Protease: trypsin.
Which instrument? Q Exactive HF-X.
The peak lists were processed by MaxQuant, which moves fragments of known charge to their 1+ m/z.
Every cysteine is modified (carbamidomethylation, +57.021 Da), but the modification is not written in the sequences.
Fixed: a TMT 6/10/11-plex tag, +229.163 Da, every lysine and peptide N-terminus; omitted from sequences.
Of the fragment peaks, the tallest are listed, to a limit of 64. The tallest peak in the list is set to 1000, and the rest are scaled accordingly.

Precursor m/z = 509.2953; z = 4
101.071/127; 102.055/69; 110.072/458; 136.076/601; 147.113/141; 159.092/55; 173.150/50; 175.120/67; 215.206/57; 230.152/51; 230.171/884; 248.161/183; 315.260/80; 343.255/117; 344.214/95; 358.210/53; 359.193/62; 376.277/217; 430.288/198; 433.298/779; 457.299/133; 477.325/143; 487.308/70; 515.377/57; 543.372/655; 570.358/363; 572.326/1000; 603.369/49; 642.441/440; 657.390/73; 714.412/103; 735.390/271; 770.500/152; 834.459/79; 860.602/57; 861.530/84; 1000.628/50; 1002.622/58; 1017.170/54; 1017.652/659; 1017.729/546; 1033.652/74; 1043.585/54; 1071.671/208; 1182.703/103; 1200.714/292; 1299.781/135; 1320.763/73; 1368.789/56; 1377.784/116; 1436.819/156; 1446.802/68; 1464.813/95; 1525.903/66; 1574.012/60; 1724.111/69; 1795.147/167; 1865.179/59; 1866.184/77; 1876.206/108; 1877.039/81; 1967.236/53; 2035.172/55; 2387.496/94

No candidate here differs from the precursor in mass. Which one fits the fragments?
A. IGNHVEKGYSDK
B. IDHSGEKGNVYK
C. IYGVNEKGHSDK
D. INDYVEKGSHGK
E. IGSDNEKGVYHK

D, sequence INDYVEKGSHGK. A count of matched b and y ions gives 2 for A, 2 for B, 2 for C, 16 for D and 3 for E.

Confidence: 0.99
Peak identities:
Imm-E 102.055
Imm-H 110.072
Imm-Y 136.076
tag ion 230.171
a1 315.260
b1 343.255
y1 376.277
y2 433.298
b2 457.299
int EK 487.308
y3 570.358
b3 572.326
y4 657.390
y5 714.412
b4 735.390
b5 834.459
y6 1071.671
y7-H2O 1182.703
y7 1200.714
y8 1299.781
b7 1320.763
b8 1377.784
a9 1436.819
b9-H2O 1446.802
b9 1464.813